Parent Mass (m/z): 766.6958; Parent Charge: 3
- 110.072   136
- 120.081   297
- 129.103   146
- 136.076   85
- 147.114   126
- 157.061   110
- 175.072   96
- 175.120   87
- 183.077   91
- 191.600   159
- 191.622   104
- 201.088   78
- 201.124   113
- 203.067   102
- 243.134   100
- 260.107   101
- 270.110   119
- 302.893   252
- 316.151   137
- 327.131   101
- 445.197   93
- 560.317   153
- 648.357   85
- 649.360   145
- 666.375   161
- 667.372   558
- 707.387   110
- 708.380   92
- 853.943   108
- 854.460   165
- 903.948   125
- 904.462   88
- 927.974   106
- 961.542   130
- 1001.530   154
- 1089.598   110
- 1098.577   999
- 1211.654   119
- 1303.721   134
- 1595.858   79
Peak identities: 175.120 y1 | 560.317 y5 | 707.387 y6 | 854.460 y7 | 1001.530 y8 | 1098.577 y9 | 1211.654 y10 | 903.948 y16 2+ | 201.088 b2 | 183.077 b2-H2O | 270.110 b3-H2O | 327.131 b4-H2O | 157.061 SS-H2O internal | 175.072 SS internal | 203.067 DS internal | 110.072 immonium H | 120.081 immonium F
Best hit: [Acetyl]-ASSGM[Oxidation]ADSANHLPFFFGNITR
Conf.: 90%
Modifications: acetylation on the N-terminus and oxidation on M5
Calculated monoisotopic mass: 2297.0535 Da
Precursor error: +5.2 ppm
Explained intensity: 49%
Backbone bonds with an ion: 9 of 20
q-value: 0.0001
Organism: Homo sapiens
Residues the ladder does not order: A1-S2, S3-M5, A6-H11, G17-T20

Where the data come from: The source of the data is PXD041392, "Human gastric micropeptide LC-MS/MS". Organism: Homo sapiens. For digestion, trypsin was used. Setup: Orbitrap Fusion Lumos, HCD.